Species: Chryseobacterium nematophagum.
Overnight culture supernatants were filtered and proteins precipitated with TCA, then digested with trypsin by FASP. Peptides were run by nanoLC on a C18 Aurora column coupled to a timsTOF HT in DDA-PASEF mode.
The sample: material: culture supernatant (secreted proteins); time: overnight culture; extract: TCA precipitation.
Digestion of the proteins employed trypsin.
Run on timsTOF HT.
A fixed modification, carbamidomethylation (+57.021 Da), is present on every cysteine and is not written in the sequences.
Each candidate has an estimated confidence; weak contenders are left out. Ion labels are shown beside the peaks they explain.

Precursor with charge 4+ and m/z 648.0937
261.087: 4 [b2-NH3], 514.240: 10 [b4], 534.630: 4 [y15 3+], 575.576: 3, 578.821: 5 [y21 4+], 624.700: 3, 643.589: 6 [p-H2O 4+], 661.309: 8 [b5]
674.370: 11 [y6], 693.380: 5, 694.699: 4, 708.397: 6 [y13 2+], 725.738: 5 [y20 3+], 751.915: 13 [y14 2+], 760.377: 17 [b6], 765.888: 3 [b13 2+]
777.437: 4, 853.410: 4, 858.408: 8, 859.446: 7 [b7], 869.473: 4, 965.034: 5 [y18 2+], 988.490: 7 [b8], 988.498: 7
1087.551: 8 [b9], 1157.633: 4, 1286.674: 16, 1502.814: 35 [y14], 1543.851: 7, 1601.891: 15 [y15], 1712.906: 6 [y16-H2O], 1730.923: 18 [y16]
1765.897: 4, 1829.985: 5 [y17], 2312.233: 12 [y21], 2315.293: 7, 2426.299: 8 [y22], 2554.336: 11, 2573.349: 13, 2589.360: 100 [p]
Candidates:
1. YNHVFVVEVSEKVDAAKDLLEGK	99%
Mods: none
Chemical formula: C117H185N29O37
Calculated monoisotopic mass: 2588.3486 Da
Precursor error: -1.1 ppm
Cleavages seen: 12 of 22
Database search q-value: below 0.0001
Protein: S9 family peptidase (D1632_08400, A0A3M7LCC1)
Protein's organism: Chryseobacterium nematophagum
Precursor neutral mass: 2588.346 Da
Order taken from the database: E11-V13, D14-K17, D18-K23